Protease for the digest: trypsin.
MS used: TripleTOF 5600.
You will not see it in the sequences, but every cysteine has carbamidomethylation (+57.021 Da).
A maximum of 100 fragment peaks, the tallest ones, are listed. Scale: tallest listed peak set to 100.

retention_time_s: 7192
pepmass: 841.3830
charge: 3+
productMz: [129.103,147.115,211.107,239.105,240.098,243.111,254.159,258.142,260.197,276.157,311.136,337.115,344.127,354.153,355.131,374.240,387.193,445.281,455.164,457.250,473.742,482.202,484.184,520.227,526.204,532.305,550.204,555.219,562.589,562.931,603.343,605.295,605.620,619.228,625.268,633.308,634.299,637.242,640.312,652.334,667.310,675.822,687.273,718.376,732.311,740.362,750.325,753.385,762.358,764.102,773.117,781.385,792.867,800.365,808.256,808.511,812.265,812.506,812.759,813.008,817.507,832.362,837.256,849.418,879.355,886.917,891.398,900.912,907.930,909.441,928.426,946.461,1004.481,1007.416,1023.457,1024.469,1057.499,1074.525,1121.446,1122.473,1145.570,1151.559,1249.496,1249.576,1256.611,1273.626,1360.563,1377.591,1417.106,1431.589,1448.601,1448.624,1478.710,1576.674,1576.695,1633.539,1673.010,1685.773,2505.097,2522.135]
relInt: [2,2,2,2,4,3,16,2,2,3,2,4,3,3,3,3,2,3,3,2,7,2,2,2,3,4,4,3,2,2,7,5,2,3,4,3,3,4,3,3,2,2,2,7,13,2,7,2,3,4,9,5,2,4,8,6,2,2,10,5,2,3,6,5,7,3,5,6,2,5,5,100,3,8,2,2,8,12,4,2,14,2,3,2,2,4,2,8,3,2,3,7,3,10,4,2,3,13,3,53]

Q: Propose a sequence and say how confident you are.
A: RPS[+79.9663]ESIEQNQQAQPMDASANLK (very strong)

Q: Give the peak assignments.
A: y1-H2O at 129.103; y1 at 147.115; internal QN at 243.111; b2 at 254.159; y5-NH3(2+) at 258.142; y2 at 260.197; internal PMD at 344.127; y3 at 374.240; y4 at 445.281; y9(2+) at 473.742; y5 at 532.305; b4 at 550.204; y6 at 603.343; b5-H2O at 619.228; b10(2+) at 625.268; b5 at 637.242; b11-H3PO4(2+) at 640.312; b6-H3PO4 at 652.334; b12-H3PO4(2+) at 675.822; y7 at 718.376; b6-H2O at 732.311; b6 at 750.325; b7-H3PO4 at 781.385; y8 at 849.418; b7 at 879.355; y16(2+) at 886.917; b8-H3PO4 at 909.441; y9 at 946.461; b8 at 1007.416; y10-NH3 at 1057.499; y10 at 1074.525; b9 at 1121.446; y11 at 1145.570; b10-H3PO4 at 1151.559; b10 at 1249.496; y12-NH3 at 1256.611; y12 at 1273.626; b11-NH3 at 1360.563; b11 at 1377.591; b12-NH3 at 1431.589; b12 at 1448.624; b13-H3PO4 at 1478.710; b13 at 1576.674; prec at 2522.135

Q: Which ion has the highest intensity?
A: m/z 946.461 corresponds to y9, i.e. the last 9 residues (PMDASANLK), charge 1+.

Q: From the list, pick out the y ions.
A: y1, y2, y3, y4, y5, y6, y7, y8, y9, y10, y11, y12 and y16.

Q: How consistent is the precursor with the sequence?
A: Taking 841.3829 as the calculated m/z, the error equals +0.1 ppm.